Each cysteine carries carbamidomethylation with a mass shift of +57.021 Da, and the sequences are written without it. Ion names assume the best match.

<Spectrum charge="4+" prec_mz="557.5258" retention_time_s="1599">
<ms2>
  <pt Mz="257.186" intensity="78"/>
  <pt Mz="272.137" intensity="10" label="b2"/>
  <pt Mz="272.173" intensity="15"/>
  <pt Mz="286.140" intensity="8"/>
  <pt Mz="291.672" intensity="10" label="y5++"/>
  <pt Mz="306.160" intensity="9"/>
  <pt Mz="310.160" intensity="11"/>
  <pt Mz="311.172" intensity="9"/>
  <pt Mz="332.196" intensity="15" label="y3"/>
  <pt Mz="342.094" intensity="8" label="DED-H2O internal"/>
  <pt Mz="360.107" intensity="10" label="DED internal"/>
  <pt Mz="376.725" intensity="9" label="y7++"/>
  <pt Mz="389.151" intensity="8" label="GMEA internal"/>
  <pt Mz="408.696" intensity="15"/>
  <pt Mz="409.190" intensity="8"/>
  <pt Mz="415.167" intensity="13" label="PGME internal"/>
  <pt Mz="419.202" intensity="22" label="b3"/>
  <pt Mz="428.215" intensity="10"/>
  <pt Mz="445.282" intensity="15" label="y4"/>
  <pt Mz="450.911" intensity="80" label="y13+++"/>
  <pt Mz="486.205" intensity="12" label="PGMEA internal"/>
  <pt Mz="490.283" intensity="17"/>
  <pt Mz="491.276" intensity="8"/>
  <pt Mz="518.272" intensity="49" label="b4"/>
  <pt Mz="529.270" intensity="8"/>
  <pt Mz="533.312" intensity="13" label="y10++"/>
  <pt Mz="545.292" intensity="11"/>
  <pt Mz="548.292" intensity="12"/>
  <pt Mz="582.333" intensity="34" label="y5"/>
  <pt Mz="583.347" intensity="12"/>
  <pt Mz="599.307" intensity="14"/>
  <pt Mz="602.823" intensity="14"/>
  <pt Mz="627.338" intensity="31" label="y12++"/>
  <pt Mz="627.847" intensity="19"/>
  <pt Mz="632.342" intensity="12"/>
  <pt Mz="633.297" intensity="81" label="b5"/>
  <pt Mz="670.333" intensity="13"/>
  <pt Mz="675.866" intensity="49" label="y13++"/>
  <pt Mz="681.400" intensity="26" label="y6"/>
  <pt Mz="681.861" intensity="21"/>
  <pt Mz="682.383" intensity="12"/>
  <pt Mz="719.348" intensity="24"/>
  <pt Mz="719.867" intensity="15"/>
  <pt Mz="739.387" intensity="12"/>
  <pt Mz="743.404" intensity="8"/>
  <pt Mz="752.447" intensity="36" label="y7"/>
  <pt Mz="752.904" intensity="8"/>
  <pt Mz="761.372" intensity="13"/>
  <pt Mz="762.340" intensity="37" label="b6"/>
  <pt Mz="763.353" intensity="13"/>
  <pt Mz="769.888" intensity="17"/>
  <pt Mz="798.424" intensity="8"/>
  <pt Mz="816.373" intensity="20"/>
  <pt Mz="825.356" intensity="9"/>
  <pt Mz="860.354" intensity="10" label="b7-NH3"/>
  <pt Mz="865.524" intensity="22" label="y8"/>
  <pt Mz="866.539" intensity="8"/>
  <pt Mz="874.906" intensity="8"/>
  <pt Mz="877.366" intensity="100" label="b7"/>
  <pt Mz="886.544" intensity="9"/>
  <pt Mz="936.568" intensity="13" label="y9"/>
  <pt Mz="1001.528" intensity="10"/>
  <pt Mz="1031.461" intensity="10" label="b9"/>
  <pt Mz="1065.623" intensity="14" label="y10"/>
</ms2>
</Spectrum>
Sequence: RDFVDEDPGMEALAVHINAK
Estimated probability: 0.99
Elemental formula: C96H151N27O32S
Error: +0.1 ppm
Matched intensity: 59%
Cleavages seen: 16 of 19
Source protein: exoribonuclease II (MXAN_0024, Q1DGB6)
Location: 507-526
Species: Myxococcus xanthus

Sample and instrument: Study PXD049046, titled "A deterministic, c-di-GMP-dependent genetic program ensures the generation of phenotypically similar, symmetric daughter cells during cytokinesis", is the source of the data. The biological material was derived from Myxococcus xanthus. Sample conditions: material: cells; treatment: biotin 100 µM and cephalexin 35 µg/ml; time: 4 h; medium: 1% CTT liquid medium; extract: streptavidin enrichment of biotinylated proteins, on-bead tryptic digest. Digestion protease: trypsin. Data were collected with HCD fragmentation on Orbitrap Exploris 480.